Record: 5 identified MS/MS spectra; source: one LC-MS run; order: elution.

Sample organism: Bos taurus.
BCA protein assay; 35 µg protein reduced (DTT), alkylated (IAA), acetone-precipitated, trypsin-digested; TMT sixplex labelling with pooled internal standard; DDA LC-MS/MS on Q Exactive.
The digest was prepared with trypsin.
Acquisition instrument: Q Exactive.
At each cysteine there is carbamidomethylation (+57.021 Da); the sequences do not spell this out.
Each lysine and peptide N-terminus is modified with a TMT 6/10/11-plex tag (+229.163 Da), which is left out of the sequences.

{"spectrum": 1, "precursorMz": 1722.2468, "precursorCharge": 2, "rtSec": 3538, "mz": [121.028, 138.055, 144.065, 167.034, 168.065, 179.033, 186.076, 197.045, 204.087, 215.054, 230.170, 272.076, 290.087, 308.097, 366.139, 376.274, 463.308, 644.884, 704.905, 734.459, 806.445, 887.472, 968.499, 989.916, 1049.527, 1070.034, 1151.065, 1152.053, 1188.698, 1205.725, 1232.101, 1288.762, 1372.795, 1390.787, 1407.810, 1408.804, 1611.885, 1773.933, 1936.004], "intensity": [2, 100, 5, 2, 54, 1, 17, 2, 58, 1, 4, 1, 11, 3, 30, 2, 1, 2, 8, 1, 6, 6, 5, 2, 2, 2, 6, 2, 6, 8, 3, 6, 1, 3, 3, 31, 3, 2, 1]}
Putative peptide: QN[+2236.7623]GTLSK with an M+1 precursor
Match confidence: probable
Fragment assignments:
138.055 HexNAc fragment oxonium
144.065 HexNAc fragment oxonium
168.065 HexNAc-2H2O oxonium
186.076 HexNAc-H2O oxonium
204.087 HexNAc oxonium
230.170 tag ion
290.087 NeuGc-H2O oxonium
308.097 NeuGc oxonium
366.139 HexHexNAc oxonium
376.274 y1
463.308 y2
704.905 Y1++
734.459 y5
806.445 Y2++
887.472 Y3++
968.499 Y4++
1049.527 Y5++
1205.725 Y0
1408.804 Y1
1611.885 Y2
1773.933 Y3
1936.004 Y4

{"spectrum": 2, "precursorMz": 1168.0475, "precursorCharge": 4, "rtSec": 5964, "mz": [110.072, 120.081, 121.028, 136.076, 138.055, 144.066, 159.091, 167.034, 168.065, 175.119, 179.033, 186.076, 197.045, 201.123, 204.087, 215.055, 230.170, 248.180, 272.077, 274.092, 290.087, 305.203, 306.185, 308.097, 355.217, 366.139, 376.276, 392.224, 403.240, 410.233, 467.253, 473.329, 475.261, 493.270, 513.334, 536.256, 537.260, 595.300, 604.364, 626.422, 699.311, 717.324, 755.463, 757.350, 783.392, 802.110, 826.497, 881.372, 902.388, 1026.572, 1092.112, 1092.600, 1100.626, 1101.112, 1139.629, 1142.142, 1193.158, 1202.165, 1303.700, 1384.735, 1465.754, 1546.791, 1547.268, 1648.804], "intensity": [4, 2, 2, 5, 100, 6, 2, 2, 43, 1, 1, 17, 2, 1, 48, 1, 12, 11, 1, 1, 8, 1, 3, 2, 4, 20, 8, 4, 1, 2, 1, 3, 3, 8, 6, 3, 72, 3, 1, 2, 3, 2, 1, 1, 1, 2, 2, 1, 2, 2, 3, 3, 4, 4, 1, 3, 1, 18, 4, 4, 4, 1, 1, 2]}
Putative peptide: GLGFNLTELAEAEIHK carrying about 2467 Da of N-glycan of unsettled composition, taking the precursor as the M+2 isotope peak
Match confidence: probable
Fragment assignments:
110.072 H immonium
120.081 F immonium
138.055 HexNAc fragment oxonium
144.066 HexNAc fragment oxonium
168.065 HexNAc-2H2O oxonium
186.076 HexNAc-H2O oxonium
204.087 HexNAc oxonium
230.170 tag ion
305.203 y3-NH3++
366.139 HexHexNAc oxonium
376.276 y1
513.334 y2
604.364 b4
626.422 y3
755.463 y4
826.497 y5
1026.572 y7
1100.626 Y0++
1202.165 Y1++
1303.700 Y2++
1384.735 Y3++
1465.754 Y4++
1546.791 Y5++

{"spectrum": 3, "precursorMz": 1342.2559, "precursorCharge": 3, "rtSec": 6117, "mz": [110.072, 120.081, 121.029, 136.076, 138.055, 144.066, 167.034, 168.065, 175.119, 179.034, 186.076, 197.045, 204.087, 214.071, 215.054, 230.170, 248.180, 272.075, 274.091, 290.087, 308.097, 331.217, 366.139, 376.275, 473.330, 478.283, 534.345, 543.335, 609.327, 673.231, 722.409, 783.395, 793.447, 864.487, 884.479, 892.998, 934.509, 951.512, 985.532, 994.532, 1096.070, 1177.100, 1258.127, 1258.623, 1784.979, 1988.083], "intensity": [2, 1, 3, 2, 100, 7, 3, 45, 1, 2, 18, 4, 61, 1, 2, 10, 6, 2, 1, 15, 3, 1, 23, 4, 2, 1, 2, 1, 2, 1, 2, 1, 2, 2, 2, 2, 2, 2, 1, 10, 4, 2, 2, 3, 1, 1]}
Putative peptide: TFMLAASWNGTK carrying about 2239 Da of N-glycan of unsettled composition, taking the precursor as the M+1 isotope peak
Match confidence: probable
Fragment assignments:
120.081 F immonium
138.055 HexNAc fragment oxonium
144.066 HexNAc fragment oxonium
168.065 HexNAc-2H2O oxonium
186.076 HexNAc-H2O oxonium
204.087 HexNAc oxonium
230.170 tag ion
331.217 b1
366.139 HexHexNAc oxonium
376.275 y1
478.283 b2
534.345 y3
609.327 b3
722.409 b4
793.447 b5
864.487 b6
892.998 Y0++
951.512 b7
994.532 Y1++
1096.070 Y2++
1177.100 Y3++
1258.127 Y4++
1258.623 Y4++ 13C
1784.979 Y0

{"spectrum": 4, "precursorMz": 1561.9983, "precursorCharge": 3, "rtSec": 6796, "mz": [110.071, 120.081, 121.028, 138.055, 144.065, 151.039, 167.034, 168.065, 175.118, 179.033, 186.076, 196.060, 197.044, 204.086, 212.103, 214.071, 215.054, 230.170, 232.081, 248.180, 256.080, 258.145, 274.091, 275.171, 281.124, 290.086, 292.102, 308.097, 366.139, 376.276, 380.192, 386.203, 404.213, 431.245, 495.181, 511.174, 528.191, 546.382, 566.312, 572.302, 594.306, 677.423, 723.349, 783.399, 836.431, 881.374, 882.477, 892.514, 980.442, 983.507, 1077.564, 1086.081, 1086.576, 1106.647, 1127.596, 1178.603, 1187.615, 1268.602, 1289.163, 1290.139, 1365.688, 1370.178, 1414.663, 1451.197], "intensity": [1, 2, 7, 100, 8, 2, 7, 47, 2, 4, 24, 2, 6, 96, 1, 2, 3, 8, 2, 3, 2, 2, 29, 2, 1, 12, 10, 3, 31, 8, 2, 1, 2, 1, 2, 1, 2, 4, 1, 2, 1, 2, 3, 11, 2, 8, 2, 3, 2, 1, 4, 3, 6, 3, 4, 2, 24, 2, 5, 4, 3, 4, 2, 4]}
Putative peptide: SNYELN[+2511.8628]DTLSQMGIK with an M+1 precursor
Match confidence: probable
Fragment assignments:
138.055 HexNAc fragment oxonium
144.065 HexNAc fragment oxonium
168.065 HexNAc-2H2O oxonium
186.076 HexNAc-H2O oxonium
204.086 HexNAc oxonium
230.170 tag ion
274.091 NeuAc-H2O oxonium
290.086 NeuGc-H2O oxonium
292.102 NeuAc oxonium
308.097 NeuGc oxonium
366.139 HexHexNAc oxonium
376.276 y1
431.245 b2
528.191 Hex2HexNAc oxonium
546.382 y3
566.312 a3
594.306 b3
677.423 y4
723.349 b4
836.431 b5
892.514 y6
1086.081 Y0++
1086.576 Y0++ 13C
1106.647 y8
1187.615 Y1++
1289.163 Y2++
1370.178 Y3++
1451.197 Y4++

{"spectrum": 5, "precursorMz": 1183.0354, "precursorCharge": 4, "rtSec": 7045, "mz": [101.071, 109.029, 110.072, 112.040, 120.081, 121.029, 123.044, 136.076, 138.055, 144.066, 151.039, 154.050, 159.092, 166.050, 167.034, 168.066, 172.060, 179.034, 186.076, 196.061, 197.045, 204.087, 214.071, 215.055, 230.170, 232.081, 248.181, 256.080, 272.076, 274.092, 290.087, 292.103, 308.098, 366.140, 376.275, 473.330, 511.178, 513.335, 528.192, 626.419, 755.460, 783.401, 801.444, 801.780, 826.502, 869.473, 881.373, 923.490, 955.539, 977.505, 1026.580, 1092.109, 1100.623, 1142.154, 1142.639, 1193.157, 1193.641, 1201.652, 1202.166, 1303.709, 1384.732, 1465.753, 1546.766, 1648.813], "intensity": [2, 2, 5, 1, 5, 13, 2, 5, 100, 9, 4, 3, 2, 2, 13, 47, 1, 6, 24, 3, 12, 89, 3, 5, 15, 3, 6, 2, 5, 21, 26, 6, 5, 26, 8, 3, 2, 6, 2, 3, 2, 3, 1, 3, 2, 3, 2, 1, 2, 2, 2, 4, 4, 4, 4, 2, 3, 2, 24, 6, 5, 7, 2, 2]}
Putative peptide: GLGFN[+2527.8577]LTELAEAEIHK with an M+1 precursor
Match confidence: probable
Fragment assignments:
110.072 H immonium
120.081 F immonium
138.055 HexNAc fragment oxonium
144.066 HexNAc fragment oxonium
168.066 HexNAc-2H2O oxonium
186.076 HexNAc-H2O oxonium
204.087 HexNAc oxonium
230.170 tag ion
274.092 NeuAc-H2O oxonium
290.087 NeuGc-H2O oxonium
292.103 NeuAc oxonium
308.098 NeuGc oxonium
366.140 HexHexNAc oxonium
376.275 y1
513.335 y2
528.192 Hex2HexNAc oxonium
626.419 y3
755.460 y4
801.780 Y1+++
826.502 y5
869.473 Y2+++
923.490 Y3+++
955.539 y6
977.505 Y4+++
1026.580 y7
1100.623 Y0++
1202.166 Y1++
1303.709 Y2++
1384.732 Y3++
1465.753 Y4++